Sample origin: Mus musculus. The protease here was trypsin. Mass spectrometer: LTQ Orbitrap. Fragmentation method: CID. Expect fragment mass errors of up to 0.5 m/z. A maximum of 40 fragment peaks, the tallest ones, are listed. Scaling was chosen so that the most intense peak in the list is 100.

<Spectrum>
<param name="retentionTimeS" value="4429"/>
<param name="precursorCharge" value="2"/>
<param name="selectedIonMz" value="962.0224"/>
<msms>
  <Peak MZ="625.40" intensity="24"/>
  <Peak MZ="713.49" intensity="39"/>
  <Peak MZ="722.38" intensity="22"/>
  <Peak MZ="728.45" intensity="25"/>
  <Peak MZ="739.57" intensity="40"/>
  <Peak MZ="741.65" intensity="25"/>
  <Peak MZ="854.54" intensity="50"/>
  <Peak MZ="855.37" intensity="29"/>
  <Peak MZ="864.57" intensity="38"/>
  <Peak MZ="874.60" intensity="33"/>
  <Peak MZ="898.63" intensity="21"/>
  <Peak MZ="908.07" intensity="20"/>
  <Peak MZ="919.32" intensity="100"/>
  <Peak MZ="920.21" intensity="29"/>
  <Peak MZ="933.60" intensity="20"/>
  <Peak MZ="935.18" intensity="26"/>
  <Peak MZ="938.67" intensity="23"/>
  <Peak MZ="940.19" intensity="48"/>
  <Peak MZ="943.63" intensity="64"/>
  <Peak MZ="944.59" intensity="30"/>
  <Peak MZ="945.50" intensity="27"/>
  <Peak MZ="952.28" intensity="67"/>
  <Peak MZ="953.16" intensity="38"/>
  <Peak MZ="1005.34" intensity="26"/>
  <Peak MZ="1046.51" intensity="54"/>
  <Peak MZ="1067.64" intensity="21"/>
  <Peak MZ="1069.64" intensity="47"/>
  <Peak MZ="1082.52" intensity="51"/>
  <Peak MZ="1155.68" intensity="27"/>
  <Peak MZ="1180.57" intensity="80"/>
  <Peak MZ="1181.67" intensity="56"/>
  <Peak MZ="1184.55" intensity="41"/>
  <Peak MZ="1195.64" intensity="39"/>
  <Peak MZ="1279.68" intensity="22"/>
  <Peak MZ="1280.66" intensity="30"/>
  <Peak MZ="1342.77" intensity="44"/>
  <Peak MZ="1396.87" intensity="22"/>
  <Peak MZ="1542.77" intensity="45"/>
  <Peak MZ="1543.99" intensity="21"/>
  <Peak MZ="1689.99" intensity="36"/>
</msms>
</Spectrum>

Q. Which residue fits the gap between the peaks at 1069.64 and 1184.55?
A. With a residue mass of 115.03, aspartate (D) matches the gap of 114.91.

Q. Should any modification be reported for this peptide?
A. No, none.

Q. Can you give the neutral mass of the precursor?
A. The calculation (m/z − 1.00728) × 2 returns 1922.030 Da.

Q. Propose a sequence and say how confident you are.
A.
- TLGVRPDDDLLFTVFSK [probable]

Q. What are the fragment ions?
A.
722.38	b7-17
728.45	y6
739.57	b7
854.54	b8
855.37	b8 M+1
1069.64	y9
1082.52	b10
1184.55	y10
1195.64	b11
1342.77	b12
1396.87	y12
1542.77	b14
1689.99	b15

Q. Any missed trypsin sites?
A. The peptide contains none.